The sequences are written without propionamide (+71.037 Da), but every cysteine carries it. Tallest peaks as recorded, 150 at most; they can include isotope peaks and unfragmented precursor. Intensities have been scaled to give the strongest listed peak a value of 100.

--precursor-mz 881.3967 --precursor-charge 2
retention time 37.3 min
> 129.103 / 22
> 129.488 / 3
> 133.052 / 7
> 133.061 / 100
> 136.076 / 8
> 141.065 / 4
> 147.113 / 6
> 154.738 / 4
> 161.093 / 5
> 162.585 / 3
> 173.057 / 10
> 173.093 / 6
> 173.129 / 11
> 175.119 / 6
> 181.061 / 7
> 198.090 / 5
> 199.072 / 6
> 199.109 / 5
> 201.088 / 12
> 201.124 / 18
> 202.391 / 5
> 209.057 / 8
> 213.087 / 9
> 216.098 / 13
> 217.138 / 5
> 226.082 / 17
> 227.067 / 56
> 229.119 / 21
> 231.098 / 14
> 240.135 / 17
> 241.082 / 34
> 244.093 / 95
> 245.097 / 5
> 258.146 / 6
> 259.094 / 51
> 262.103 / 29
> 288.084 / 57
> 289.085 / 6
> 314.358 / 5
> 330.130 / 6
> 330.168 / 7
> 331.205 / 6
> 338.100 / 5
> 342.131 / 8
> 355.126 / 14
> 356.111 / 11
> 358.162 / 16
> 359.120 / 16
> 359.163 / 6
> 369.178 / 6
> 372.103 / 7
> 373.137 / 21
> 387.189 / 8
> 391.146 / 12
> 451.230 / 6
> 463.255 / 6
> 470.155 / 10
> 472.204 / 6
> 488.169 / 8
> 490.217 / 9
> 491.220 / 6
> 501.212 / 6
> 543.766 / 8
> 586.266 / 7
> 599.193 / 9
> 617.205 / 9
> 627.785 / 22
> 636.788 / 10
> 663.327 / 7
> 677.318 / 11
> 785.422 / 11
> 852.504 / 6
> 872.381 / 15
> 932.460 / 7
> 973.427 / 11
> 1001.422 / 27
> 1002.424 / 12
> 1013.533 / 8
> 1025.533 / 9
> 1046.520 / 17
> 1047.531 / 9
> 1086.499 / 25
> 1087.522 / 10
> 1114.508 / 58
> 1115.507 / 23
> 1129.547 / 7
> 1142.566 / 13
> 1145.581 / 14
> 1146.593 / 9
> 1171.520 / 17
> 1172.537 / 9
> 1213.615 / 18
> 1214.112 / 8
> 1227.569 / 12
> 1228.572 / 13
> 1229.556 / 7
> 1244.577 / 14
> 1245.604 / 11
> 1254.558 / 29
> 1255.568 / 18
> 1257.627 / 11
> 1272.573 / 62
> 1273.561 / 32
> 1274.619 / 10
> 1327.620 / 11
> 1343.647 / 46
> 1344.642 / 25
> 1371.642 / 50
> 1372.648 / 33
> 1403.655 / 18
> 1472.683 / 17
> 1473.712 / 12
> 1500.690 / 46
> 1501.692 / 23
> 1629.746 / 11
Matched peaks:
m/z 133.06: y1
m/z 262.10: y2
m/z 391.15: y3
m/z 490.22: y4
m/z 1046.52: y9
m/z 1145.58: y10
m/z 1274.62: y11
m/z 1403.66: y12
m/z 173.06: b2
m/z 288.08: b3
m/z 359.12: b4
m/z 488.17: b5
m/z 617.21: b6
m/z 872.38: b8
m/z 1001.42: b9
m/z 501.21: b9²⁺
m/z 1114.51: b10
m/z 1171.52: b11
m/z 586.27: b11²⁺
m/z 1272.57: b12
m/z 636.79: b12²⁺
m/z 1371.64: b13
m/z 1500.69: b14
m/z 1629.75: b15
m/z 244.09: y2-H2O
m/z 373.14: y3-H2O
m/z 472.20: y4-H2O
m/z 470.16: b5-H2O
m/z 599.19: b6-H2O
m/z 1254.56: b12-H2O
m/z 627.79: b12-H2O²⁺
m/z 677.32: b13-H2O²⁺
m/z 973.43: a9
m/z 1244.58: a12
m/z 1343.65: a13
m/z 1472.68: a14
m/z 173.09: internal AE-CO
m/z 173.13: internal TV-CO
m/z 201.09: internal AE
m/z 201.12: internal TV
m/z 229.12: internal EV
m/z 231.10: internal EE-CO
m/z 240.14: internal GTV-H2O
m/z 241.08: internal EE-H2O
m/z 258.15: internal GTV
m/z 259.09: internal EE
m/z 330.13: internal AEE
m/z 330.17: internal TVE
m/z 358.16: internal EEV
m/z 387.19: internal GTVE
m/z 245.10: y2-H2O+i
m/z 289.09: b3+i
m/z 359.16: internal EEV+i
m/z 491.22: y4+i
m/z 1002.42: b9+i
m/z 1047.53: y9+i
m/z 1115.51: b10+i
m/z 1146.59: y10+i
m/z 1255.57: b12-H2O+i
m/z 1344.64: a13+i
m/z 1372.65: b13+i
m/z 1501.69: b14+i
Leading candidate: DGDAEEVRELGTVEEN
Confidence: 0.99
Mods: none
Chemical formula: C70H112N20O33
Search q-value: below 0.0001
Source protein: Raftlin (RFTN1, Q14699)
Protein positions: 563-578
Species: Homo sapiens
Neutral mass: 1760.779 Da
Order taken from the database: D1-G2

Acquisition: The material is from Homo sapiens. The sample: material: primary hepatic stellate cells; treatment: vehicle (PBS); time: 1 h; extract: anti-His tag co-immunoprecipitation. Proteolysis was carried out with trypsin. Recorded with HCD fragmentation (instrument: Orbitrap Fusion).